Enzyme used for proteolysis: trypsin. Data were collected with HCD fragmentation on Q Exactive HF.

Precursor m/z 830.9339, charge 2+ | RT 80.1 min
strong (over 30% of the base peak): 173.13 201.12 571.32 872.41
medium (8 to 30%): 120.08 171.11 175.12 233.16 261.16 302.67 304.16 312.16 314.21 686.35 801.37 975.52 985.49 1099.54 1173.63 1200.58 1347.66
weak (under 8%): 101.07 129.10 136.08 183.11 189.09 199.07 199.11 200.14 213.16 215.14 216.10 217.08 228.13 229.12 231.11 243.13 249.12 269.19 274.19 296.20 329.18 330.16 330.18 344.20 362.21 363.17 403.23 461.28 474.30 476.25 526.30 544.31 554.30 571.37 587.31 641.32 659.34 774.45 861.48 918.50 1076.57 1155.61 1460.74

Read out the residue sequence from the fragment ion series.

The precursor sits at m/z 830.9339 with charge 2+, so the neutral mass is 1659.853 Da.

y ions in order from the C-terminus, measured from water plus a proton (19.018):
y1 175.12: +156.10 = R
y2 304.16: +129.04 = E
y3 403.23: +99.07 = V
y5 571.32: +168.09 = a gap (could be A + P, in either order)
y6 686.35: +115.03 = D
y7 801.37: +115.02 = maybe D
y8 872.41: +71.04 = A
y9 985.49: +113.08 = L/I
y10 1099.54: +114.05 = N
y11 1200.58: +101.04 = T
y12 1347.66: +147.08 = F
y13 1460.74: +113.08 = L/I
Between the last y ion and the whole peptide (MH+): 200.12 = a gap (could be L/I + S, or T + V, in either order)

The b ions, taken from the N-terminus, build up from a proton (1.007):
b2 201.12: +200.11 = a gap (could be L/I + S, or T + V, in either order)
b3 314.21: +113.09 = L/I
b4 461.28: +147.07 = F
b(n) 975.52: +514.24 = a gap, left open

These singly charged ions give only part of the sequence: [200.11]LFTNLA[115.02]D[168.09]VER. Any L could be I.

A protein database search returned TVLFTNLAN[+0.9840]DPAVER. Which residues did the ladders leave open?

TV weighs 200.116, for the gap of 200.11.
N[+0.9840] weighs 115.027, for the gap of 115.02.
PA weighs 168.090, for the gap of 168.09.
Peptide mass: 1659.847 Da (calculated).

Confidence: 0.99
Peak identities:
175.12	y1
304.16	y2
403.23	y3
571.32	y5
686.35	y6
801.37	y7
872.41	y8
985.49	y9
1099.54	y10
1200.58	y11
1347.66	y12
1460.74	y13
201.12	b2
314.21	b3
461.28	b4
975.52	b9
554.30	y5-NH3
183.11	b2-H2O
296.20	b3-H2O
544.31	b5-H2O
659.34	b6-NH3
173.13	a2
171.11	int AV
200.14	int NL-CO
213.16	int VL
216.10	int TN
228.13	int NL
229.12	int VE
231.11	int FT-H2O
233.16	int LF-CO
249.12	int FT
261.16	int LF
329.18	int TNL
344.20	int LFT-H2O
362.21	int LFT
363.17	int FTN
476.25	int LFTN
120.08	immonium F